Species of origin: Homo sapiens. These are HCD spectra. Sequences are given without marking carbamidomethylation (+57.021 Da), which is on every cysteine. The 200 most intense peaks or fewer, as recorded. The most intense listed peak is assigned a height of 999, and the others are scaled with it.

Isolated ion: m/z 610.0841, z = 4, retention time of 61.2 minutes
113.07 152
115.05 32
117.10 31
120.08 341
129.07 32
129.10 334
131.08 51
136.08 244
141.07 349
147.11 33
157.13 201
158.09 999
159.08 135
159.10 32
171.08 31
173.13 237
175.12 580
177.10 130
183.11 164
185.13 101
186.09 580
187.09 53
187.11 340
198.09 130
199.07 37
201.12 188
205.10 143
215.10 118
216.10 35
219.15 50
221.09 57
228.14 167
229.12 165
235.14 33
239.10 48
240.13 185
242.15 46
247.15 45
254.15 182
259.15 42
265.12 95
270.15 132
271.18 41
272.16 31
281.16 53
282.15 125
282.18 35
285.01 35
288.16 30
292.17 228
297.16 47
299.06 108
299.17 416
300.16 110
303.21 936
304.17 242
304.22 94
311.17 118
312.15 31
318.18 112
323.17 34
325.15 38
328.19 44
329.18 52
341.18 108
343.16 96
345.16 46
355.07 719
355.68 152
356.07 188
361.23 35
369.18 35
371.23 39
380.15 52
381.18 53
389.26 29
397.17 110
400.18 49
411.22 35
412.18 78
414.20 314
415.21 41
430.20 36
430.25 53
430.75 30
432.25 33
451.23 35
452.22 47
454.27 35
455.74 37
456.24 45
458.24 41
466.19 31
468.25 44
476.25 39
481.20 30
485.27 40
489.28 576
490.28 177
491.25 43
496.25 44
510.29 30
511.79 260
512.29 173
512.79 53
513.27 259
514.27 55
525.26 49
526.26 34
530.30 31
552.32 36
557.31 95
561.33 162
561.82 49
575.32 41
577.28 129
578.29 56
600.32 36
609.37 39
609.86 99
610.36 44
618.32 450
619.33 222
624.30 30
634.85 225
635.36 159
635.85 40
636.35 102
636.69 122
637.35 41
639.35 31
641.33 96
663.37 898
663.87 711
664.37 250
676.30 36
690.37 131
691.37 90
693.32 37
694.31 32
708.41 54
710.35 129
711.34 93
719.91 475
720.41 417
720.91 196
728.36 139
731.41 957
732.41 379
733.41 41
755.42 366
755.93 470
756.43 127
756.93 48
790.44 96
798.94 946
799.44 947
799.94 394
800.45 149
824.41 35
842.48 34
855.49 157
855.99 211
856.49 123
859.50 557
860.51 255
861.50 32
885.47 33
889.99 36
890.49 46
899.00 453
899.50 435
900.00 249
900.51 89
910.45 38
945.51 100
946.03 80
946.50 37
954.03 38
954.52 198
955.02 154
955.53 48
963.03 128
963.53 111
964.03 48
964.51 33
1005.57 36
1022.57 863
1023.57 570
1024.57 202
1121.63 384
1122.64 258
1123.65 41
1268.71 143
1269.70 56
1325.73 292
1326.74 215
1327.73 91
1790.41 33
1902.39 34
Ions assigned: y1 +R 175.12, y2 +K 303.21, y3 +E 432.25, y4 +G 489.28, y5 +E 618.32, y6 +L 731.41, y7 +K 859.50, y7^2 430.25, y8 +Y 1022.57, y8^2 511.79, y9 +V 1121.63, y9^2 561.33, y10 +F 1268.71, y10^2 634.85, y11 +G 1325.73, y11^2 663.37, y12^2 +L 719.91, y13^2 +A 755.42, y14^2 +S 798.94, y15^2 +L 855.49, y16^2 +S 899.00, y17^2 +Q 963.03, b2 +NA 186.09, b3 +L 299.17, b4 +D 414.20, b5 +V 513.27, b6 +Q 641.33, b7 +S 728.36, y5-H2O 600.32, y7-NH3 842.48, y9-H2O^2 552.32, y14-NH3^2 790.44, y16-H2O^2 889.99, y16-NH3^2 890.49, y17-H2O^2 954.03, y17-NH3^2 954.52, b3-H2O 281.16, b3-NH3 282.15, b4-NH3 397.17, b5-NH3 496.25, b6-NH3 624.30, b7-H2O 710.35, b7-NH3 711.34, b8-NH3 824.41, b9-H2O 910.45, a2 158.09, a3 271.18, a5 485.27, SA-CO internal 131.08, SA-H2O internal 141.07, AL-CO internal 157.13, SA internal 159.08, SL-CO internal 173.13, GF-CO internal 177.10, SL-H2O internal 183.11, AL internal 185.13, DV-CO internal 187.11, QS-H2O internal 198.09, SL internal 201.12, GF internal 205.10, DV internal 215.10, QS internal 216.10, FV-CO internal 219.15, VQ internal 228.14, LD internal 229.12, ALG internal 242.15, FV internal 247.15, LSA-H2O internal 254.15, SLS-H2O internal 270.15, LSA internal 272.16, SLS internal 288.16, YK internal 292.17, ALD internal 300.16, GFV internal 304.17, QSL-H2O internal 311.17, LGF internal 318.18, LDV internal 328.19, QSL internal 329.18, DVQ internal 343.16, KLE internal 371.23, DVQS internal 430.20, immonium F 120.08, immonium Y 136.08, a2 isotope 159.10, b2 isotope 187.09, y2 isotope 304.22, b4 isotope 415.21, y7^2 isotope 430.75, y4 isotope 490.28, y8^2 isotope 512.29, y8^2 2nd isotope 512.79, b5 isotope 514.27, y9^2 isotope 561.82, y5 isotope 619.33, y10^2 isotope 635.36, y10^2 2nd isotope 635.85, y11^2 isotope 663.87, y11^2 2nd isotope 664.37, y12^2 isotope 720.41, y12^2 2nd isotope 720.91, y6 isotope 732.41, y6 2nd isotope 733.41, y13^2 isotope 755.93, y13^2 2nd isotope 756.43, y13^2 3rd isotope 756.93, y14^2 isotope 799.44, y14^2 2nd isotope 799.94, y14^2 3rd isotope 800.45, y15^2 isotope 855.99, y15^2 2nd isotope 856.49, y7 isotope 860.51, y16^2 isotope 899.50, y16^2 2nd isotope 900.00, y16^2 3rd isotope 900.51, y17-NH3^2 isotope 955.02, y17-NH3^2 2nd isotope 955.53, y17^2 isotope 963.53, y17^2 2nd isotope 964.03, y8 isotope 1023.57, y8 2nd isotope 1024.57, y9 isotope 1122.64, y9 2nd isotope 1123.65, y10 isotope 1269.70, y11 isotope 1326.74
Candidates:
1) NALDVQSLSALGFVYKLEGEKR (very high)
Formula: C109H177N29O34 | Protein's organism: Homo sapiens